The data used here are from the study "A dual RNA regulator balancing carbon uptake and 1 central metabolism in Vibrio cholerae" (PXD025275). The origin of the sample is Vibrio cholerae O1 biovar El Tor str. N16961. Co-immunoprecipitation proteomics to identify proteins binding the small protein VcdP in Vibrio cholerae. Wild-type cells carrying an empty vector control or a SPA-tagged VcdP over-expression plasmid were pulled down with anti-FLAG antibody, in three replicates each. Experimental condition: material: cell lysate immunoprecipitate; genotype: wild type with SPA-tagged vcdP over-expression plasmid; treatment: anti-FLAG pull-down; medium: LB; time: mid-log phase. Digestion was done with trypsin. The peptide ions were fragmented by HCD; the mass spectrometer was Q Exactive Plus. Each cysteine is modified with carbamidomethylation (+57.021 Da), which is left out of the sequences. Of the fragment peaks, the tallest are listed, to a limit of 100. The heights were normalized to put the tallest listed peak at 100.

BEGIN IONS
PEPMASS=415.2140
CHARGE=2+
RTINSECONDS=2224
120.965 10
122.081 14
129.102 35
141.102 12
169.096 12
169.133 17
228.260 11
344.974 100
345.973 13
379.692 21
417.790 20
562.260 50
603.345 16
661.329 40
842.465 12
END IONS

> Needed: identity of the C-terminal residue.
K = lysine.

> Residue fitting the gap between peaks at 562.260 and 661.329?
The interval measures 99.069 and matches valine (V), residue mass 99.068.

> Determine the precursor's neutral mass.
First m/z − 1.00728, then × 2: 828.413 Da.

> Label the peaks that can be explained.
m/z 562.260: y4
m/z 661.329: y5
m/z 379.692: y6^2
m/z 169.096: b2
m/z 129.102: y1-H2O
m/z 141.102: a2

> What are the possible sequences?
APVNWDK
Chance of being right: 95%

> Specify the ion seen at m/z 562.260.
m/z 562.260, ion y4, the last 4 residues (NWDK), charge 1+.

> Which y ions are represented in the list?
y4, y5 and y6.

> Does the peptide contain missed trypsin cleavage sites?
Zero missed sites.

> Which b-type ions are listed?
b2.